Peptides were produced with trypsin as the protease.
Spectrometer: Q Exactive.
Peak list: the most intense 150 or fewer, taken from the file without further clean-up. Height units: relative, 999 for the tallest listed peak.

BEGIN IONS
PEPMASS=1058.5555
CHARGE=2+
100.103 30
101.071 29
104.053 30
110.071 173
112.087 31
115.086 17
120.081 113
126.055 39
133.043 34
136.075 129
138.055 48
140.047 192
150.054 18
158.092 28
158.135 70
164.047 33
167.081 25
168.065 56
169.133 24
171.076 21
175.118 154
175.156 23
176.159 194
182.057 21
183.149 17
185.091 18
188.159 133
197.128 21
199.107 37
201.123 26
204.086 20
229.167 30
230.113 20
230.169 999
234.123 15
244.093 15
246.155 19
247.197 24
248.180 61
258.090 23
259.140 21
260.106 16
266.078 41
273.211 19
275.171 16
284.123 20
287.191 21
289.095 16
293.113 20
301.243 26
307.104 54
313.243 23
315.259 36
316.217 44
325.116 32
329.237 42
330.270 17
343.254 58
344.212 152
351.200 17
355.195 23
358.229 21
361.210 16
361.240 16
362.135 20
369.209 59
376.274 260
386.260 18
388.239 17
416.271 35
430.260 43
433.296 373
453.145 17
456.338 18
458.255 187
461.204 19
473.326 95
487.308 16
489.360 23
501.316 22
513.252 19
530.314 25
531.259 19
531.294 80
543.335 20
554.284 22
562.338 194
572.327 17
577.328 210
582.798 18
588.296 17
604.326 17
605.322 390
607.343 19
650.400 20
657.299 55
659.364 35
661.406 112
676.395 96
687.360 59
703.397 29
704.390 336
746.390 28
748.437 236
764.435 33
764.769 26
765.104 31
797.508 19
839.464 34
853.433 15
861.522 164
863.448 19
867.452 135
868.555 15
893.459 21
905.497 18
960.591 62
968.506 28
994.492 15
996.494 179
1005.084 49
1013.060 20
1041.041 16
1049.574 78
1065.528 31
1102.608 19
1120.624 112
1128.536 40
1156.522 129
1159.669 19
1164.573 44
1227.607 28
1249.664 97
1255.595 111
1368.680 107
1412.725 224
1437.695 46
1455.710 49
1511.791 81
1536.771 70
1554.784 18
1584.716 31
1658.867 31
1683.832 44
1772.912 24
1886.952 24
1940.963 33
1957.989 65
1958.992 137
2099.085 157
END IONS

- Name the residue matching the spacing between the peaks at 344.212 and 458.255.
  Observed 114.043, residue mass 114.043, matched to asparagine (N).

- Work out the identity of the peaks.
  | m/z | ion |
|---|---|
| 376.274 | y1 +K(tmt) |
| 433.296 | y2 +G |
| 562.338 | y3 +E |
| 661.406 | y4 +V |
| 748.437 | y5 +S |
| 861.522 | y6 +L |
| 960.591 | y7 +V |
| 1120.624 | y8 +C(cam) |
| 1249.664 | y9 +E |
| 1412.725 | y10 +Y |
| 1511.791 | y11 +V |
| 1658.867 | y12 +F |
| 1772.912 | y13 +N |
| 344.212 | b1 +(tmt)-N |
| 458.255 | b2 +N |
| 605.322 | b3 +F |
| 704.390 | b4 +V |
| 867.452 | b5 +Y |
| 996.494 | b6 +E |
| 1156.522 | b7 +C(cam) |
| 1255.595 | b8 +V |
| 1368.680 | b9 +L |
| 1455.710 | b10 +S |
| 1554.784 | b11 +V |
| 1683.832 | b12 +E |
| 416.271 | y2-NH3 |
| 1102.608 | y8-H2O |
| 588.296 | b3-NH3 |
| 687.360 | b4-NH3 |
| 1437.695 | b10-H2O |
| 1536.771 | b11-H2O |
| 316.217 | a1 |
| 430.260 | a2 |
| 577.328 | a3 |
| 676.395 | a4 |
| 839.464 | a5 |
| 968.506 | a6 |
| 1128.536 | a7 |
| 1227.607 | a8 |
| 201.123 | int(LS) |
| 260.106 | int(C(cam)V) |
| 293.113 | int(YE) |
| 453.145 | int(YEC(cam)) |
| 120.081 | imm. F |
| 133.043 | imm. C(cam) |
| 136.075 | imm. Y |
| 230.169 | tag ion |

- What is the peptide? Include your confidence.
  (tmt)-NNFVYEC(cam)VLSVEGK(tmt)
ID confidence: 90%

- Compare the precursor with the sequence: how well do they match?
  That is an error of -5.3 ppm, since the calculated m/z is 1058.5611.

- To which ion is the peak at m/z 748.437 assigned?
  The ion observed at m/z 748.437 is y5. It represents the last 5 residues (SVEGK), charge 1+.